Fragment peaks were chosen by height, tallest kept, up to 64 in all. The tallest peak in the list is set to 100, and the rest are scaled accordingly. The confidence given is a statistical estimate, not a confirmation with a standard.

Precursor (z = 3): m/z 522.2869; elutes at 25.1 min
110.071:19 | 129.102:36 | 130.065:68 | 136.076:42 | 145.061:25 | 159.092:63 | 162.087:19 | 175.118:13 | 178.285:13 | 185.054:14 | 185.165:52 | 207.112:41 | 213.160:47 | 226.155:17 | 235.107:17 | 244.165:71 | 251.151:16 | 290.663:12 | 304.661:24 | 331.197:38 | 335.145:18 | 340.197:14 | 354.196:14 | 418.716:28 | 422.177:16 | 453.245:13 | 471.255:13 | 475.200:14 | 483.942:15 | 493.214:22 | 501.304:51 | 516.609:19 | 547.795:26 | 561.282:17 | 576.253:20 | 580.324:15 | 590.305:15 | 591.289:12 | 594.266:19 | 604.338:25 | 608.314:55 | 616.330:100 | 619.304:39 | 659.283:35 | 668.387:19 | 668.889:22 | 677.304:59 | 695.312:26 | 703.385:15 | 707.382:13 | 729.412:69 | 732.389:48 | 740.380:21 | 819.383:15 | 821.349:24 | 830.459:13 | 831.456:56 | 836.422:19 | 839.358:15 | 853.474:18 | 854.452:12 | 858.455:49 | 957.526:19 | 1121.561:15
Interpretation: DNKLHVEIN[Deamidated]GISPK (fairly high)
Mods: deamidation on N9
Molecular formula: C68H113N19O23
Monoisotopic mass: 1563.8257 Da
Precursor error: +8.4 ppm
Matched intensity: 47%
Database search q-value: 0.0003
Protein match: Transforming growth factor beta-1 proprotein (Tgfb1, P04202)
Precursor neutral mass: 1563.839 Da
Annotated peaks: [(110.071, "immonium H"), (129.102, "y1-H2O"), (226.155, "y2-H2O"), (244.165, "y2"), (251.151, "internal LH"), (304.661, "b5^2+"), (331.197, "y3"), (354.196, "b6^2+"), (418.716, "b7^2+"), (453.245, "b4-H2O"), (471.255, "b4"), (483.942, "y13^3+"), (501.304, "y5"), (516.609, "precursor-NH3^3+"), (547.795, "y10^2+"), (561.282, "b10^2+"), (590.305, "b5-H2O"), (591.289, "b5-NH3"), (604.338, "y11^2+"), (608.314, "b5"), (616.330, "y6"), (668.387, "y12^2+"), (668.889, "y12^2+ iso1"), (707.382, "b6"), (729.412, "y7"), (836.422, "b7"), (858.455, "y8"), (957.526, "y9"), (1121.561, "b10")]

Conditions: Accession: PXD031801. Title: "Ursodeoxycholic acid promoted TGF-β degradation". Sample origin: Mus musculus. Experimental condition: strain: HEK293T; material: immunoprecipitate from cells. Protease for the digest: trypsin. Mass spectrometer: Orbitrap Fusion Lumos. Fragmentation method: HCD.